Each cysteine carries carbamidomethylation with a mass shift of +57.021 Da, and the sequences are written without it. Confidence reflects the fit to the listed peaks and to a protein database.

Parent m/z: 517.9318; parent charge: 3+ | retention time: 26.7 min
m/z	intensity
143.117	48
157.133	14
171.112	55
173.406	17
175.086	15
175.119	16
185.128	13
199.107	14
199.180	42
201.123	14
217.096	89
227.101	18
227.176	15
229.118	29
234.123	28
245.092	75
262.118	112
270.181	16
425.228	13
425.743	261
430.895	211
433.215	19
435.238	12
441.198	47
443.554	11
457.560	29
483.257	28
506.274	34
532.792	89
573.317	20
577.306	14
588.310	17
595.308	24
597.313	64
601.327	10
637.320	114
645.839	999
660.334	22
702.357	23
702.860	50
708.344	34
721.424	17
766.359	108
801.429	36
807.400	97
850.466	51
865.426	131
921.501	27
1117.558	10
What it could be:
1) FNPEVDVRPHWR (confidence 99%)
Modifications: none
Theoretical neutral mass: 1550.7742 Da
Share of listed intensity explained: 68%
Bond coverage: 8 of 11
From protein: Fumarate reductase iron-sulfur subunit (sdhB, A0A0D8FTF3)
Position in protein: 26-37
Organism: Ferrimicrobium acidiphilum
Measured neutral mass: 1550.774 Da
Order not shown by the fragments: V7-R8, P9-W11
Fragment ions:
143.117	48	?
157.133	14	?
171.112	55	?
173.406	17	?
175.086	15	?
175.119	16	y1
185.128	13	?
199.107	14	int. PE-CO
199.180	42	?
201.123	14	int. EV-CO
217.096	89	?
227.101	18	int. PE
227.176	15	?
229.118	29	int. EV
234.123	28	a2
245.092	75	b2-NH3
262.118	112	b2
270.181	16	?
425.228	13	?
425.743	261	y6++
430.895	211	y10+++
433.215	19	?
435.238	12	?
441.198	47	int. PEVD
443.554	11	?
457.560	29	?
483.257	28	y7++
506.274	34	?
532.792	89	y8++
573.317	20	?
577.306	14	?
588.310	17	y9-H2O++
595.308	24	y4
597.313	64	y9++
601.327	10	?
637.320	114	y10-NH3++
645.839	999	y10++
660.334	22	?
702.357	23	?
702.860	50	y11++
708.344	34	?
721.424	17	?
766.359	108	?
801.429	36	?
807.400	97	?
850.466	51	?
865.426	131	?
921.501	27	?
1117.558	10	?

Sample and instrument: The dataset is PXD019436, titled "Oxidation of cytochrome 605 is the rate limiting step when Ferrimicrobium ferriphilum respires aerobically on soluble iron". In terms of species, the sample is from Ferrimicrobium acidiphilum DSM 19497. Sample conditions: strain: DSM 19497; material: cells. For digestion, trypsin was used. Instrument: Orbitrap Fusion (fragmentation by HCD).